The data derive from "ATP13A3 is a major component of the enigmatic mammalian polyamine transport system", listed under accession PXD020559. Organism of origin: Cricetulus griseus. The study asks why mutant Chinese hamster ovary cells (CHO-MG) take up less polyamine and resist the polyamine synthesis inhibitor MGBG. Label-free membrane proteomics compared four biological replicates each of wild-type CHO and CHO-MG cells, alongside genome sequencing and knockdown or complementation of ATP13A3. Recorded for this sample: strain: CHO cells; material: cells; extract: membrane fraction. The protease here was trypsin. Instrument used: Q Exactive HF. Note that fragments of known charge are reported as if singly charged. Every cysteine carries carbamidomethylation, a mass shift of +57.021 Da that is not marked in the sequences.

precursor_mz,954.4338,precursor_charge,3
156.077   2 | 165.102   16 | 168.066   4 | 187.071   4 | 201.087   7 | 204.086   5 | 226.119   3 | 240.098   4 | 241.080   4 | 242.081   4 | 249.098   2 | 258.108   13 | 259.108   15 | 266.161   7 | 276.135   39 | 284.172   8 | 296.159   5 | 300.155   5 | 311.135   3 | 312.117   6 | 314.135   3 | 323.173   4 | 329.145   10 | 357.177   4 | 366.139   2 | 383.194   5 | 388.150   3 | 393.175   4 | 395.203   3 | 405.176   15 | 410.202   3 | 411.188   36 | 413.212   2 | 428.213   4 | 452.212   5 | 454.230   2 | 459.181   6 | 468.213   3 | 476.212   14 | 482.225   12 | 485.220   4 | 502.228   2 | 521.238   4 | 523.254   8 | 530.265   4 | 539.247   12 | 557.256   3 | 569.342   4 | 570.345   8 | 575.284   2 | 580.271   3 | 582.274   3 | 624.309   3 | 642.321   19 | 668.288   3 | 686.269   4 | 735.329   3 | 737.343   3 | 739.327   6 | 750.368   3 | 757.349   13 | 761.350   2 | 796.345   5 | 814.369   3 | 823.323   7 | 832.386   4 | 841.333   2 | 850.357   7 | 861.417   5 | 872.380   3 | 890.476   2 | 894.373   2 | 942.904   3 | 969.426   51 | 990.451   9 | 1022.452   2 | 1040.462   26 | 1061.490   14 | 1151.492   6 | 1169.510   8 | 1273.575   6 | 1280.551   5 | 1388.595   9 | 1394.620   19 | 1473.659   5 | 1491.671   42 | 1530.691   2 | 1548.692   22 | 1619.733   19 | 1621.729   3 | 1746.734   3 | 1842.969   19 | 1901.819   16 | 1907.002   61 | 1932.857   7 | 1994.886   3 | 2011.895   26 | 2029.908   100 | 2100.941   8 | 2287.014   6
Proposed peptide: FQEAVGEAPPTDAGPPQEAPDDTQEHK
Match probability: 99%
Modified residues: none
Formula: C122H181N33O47
Calculated mass: 2860.2788 Da
Intensity explained: 69%
Protein: NADH dehydrogenase [ubiquinone] flavoprotein 3, mitochondrial (Ndufv3, G3HLE5)
Taxon: Cricetulus griseus
Precursor neutral mass: 2860.280 Da
Fragment assignments: y2 = 284.172 | y3 = 413.212 | y5 = 642.321 | y6 = 757.349 | y7 = 872.380 | y8 = 969.426 | y8(2+) = 485.220 | y9 = 1040.462 | y10 = 1169.510 | y12 = 1394.620 | y13 = 1491.671 | y14 = 1548.692 | y15 = 1619.733 | y18 = 1932.857 | y19 = 2029.908 | y20 = 2100.941 | y22 = 2287.014 | b2 = 276.135 | b3 = 405.176 | b4 = 476.212 | b5 = 575.284 | b7 = 761.350 | b8 = 832.386 | y2-18 = 266.161 | y3-18 = 395.203 | y5-18 = 624.309 | y9-18 = 1022.452 | y10-18 = 1151.492 | y11-17 = 1280.551 | y13-18 = 1473.659 | y13-18(2+) = 737.343 | y14-18 = 1530.691 | y19-18 = 2011.895 | b2-17 = 259.108 | b3-17 = 388.150 | b8-18 = 814.369 | internal GE = 187.071 | internal EA = 201.087 | internal PQ = 226.119 | internal QE-18 = 240.098 | internal QE = 258.108 | internal PPT = 296.159 | internal EAV = 300.155 | internal QEA-18 = 311.135 | internal PTD = 314.135 | internal PPQ = 323.173 | internal QEA = 329.145 | internal EAVG = 357.177 | internal PPTD = 411.188 | internal QEAV = 428.213 | internal PPQE = 452.212 | internal PPTDA = 482.225 | internal PPQEA = 523.254 | internal PPTDAG = 539.247